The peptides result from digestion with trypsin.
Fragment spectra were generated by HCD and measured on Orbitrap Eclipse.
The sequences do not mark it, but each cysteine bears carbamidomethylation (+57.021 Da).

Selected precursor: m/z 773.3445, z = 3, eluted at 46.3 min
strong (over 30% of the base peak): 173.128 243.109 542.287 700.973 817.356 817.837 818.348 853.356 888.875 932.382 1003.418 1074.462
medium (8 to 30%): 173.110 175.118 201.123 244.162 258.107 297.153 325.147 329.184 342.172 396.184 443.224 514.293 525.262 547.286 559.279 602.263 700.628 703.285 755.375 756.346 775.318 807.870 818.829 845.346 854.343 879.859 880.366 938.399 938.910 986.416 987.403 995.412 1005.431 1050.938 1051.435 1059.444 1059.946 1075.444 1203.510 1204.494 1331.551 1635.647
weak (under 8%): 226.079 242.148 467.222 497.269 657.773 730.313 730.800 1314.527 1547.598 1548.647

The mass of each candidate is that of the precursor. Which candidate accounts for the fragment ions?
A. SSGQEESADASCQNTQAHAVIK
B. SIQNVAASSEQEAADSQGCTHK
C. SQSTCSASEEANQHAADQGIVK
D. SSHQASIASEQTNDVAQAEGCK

(B)
Matching b and y ions: 0 for A, 18 for B, 1 for C and 0 for D.

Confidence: secure
Matched peaks:
a2+ 173.128
b2+ 201.123
int(IQ) 242.148
int(QN) 243.109
int(EQ) 258.107
b3+ 329.184
int(QNV) 342.172
b4+ 443.224
a5+ 514.293
b5-NH3+ 525.262
b5+ 542.287
y5+ 602.263
y12-NH3++ 657.773
y6+ 730.313
y13++ 730.800
y7+ 817.356
y15++ 817.837
y16++ 853.356
y17-H2O++ 879.859
y17-NH3++ 880.366
y17++ 888.875
y8+ 932.382
y18++ 938.399
y9-NH3+ 986.416
y19++ 995.412
y9+ 1003.418
y20-NH3++ 1050.938
y20-NH3++ 13C 1051.435
y20++ 1059.444
y20++ 13C 1059.946
y10+ 1074.462
y11+ 1203.510
y12-NH3+ 1314.527
y12+ 1331.551
y14+ 1547.598